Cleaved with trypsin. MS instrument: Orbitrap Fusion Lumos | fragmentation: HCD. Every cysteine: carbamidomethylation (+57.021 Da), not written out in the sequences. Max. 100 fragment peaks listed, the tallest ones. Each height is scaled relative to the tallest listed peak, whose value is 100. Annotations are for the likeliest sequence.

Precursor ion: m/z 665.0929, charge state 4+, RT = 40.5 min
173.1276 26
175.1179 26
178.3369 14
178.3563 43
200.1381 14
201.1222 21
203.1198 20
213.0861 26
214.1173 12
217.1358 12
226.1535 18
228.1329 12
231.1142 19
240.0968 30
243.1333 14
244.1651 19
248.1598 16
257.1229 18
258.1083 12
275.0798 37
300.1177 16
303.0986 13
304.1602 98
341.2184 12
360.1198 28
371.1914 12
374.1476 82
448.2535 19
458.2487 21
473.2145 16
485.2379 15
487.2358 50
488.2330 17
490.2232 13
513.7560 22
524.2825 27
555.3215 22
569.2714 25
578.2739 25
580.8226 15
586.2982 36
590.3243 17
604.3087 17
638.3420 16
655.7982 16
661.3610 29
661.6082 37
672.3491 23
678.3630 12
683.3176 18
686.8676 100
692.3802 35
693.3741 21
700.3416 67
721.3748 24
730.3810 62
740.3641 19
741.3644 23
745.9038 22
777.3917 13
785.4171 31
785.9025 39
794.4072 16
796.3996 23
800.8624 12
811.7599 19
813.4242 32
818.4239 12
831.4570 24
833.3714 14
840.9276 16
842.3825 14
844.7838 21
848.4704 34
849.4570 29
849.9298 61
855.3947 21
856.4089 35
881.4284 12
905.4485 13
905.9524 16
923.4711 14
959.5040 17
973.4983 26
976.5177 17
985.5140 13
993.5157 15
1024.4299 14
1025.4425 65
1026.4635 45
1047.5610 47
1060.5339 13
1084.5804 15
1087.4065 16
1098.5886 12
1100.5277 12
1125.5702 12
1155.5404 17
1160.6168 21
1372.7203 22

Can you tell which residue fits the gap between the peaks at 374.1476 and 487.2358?
Difference 113.0882, in line with leucine or isoleucine (L/I) (residue mass 113.0841).

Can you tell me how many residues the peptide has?
Length: 24 residues.

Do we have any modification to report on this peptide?
No reportable modification.

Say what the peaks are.
686.8676 [y13 2+]; 374.1476 [b3]; 700.3416 [b6]; 730.3810 [y14 2+]; 849.9298 [y16-NH3 2+]; 487.2358 [b4]; 1047.5610 [y10]; 785.9025 [y15-NH3 2+]; 275.0798 [b2]; 586.2982 [b5]; 692.3802 [y6]; 848.4704 [y8]; 813.4242 [b7]; 785.4171 [y15-H2O 2+]; 240.0968 [int. EQ-H2O]; 524.2825 [y10 2+]; 213.0861 [int. PD]; 569.2714 [b5-NH3]; 721.3748 [y14-H2O 2+]; 672.3491 [a6]; 796.3996 [b7-NH3]; 555.3215 [y5]; 1372.7203 [y13]; 458.2487 [y13 3+]; 683.3176 [b6-NH3]; 257.1229 [int. QQ]; 976.5177 [y9]; 959.5040 [y9-NH3]; 638.3420 [y12 2+]; 248.1598 [y2]; 794.4072 [y15 2+]; 300.1177 [int. SPD]; 580.8226 [y11 2+]; 243.1333 [int. IE]; 200.1381 [int. NI-CO]; 228.1329 [int. NI]; 214.1173 [int. NV]; 371.1914 [int. IEQ]; 678.3630 [y13-NH3 2+]; 258.1083 [int. EQ]

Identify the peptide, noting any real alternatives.
CNVLVNIEQQSPDIAQGVHGHLTK, probability 99%

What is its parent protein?
S-adenosylmethionine synthase 3 (METK3, Q9SJL8), residues 90 to 113.

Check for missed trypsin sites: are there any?
None.

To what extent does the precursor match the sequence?
Expected m/z 665.0921; deviation +1.3 ppm.

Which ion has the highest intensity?
m/z 686.8676: y13 2+, the last 13 residues (PDIAQGVHGHLTK), charge 2+.